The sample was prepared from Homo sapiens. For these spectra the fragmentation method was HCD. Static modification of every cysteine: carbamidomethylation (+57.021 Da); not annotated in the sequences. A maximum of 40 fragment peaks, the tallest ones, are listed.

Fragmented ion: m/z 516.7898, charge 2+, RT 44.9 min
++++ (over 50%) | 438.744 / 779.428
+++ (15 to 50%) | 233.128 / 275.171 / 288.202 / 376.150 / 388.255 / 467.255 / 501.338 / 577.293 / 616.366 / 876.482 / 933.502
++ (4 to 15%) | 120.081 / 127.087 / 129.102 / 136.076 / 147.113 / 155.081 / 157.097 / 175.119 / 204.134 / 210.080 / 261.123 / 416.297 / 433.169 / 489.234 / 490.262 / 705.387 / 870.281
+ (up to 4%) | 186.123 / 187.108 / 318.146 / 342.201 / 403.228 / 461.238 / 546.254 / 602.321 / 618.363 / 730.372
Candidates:
1) VGPYDILAGK (firm, 99%)
Elemental formula: C48H77N11O14
Calculated mass: 1031.5651 Da
Mass error: -0.1 ppm
Explained intensity: 79%
Cleavages seen: 9 of 9
Source protein: Histone PARylation factor 1 (HPF1, Q9NWY4)
Location: 81-90
Observed mass: 1031.565 Da
Residues whose order the peaks leave open: none
Explained peaks: 147.11 [y1] | 204.13 [y2] | 275.17 [y3] | 388.26 [y4] | 501.34 [y5] | 616.37 [y6] | 779.43 [y7] | 876.48 [y8] | 438.74 [y8²⁺] | 933.50 [y9] | 467.26 [y9²⁺] | 157.10 [b2] | 186.12 [y2-H2O] | 187.11 [y2-NH3] | 129.10 [a2] | 127.09 [internal-GP-CO] | 155.08 [internal-GP] | 233.13 [internal-PY-CO] | 261.12 [internal-PY] | 318.15 [internal-GPY] | 342.20 [internal-DIL] | 376.15 [internal-PYD] | 433.17 [internal-GPYD] | 489.23 [internal-PYDI] | 602.32 [internal-PYDIL] | 136.08 [immonium Y]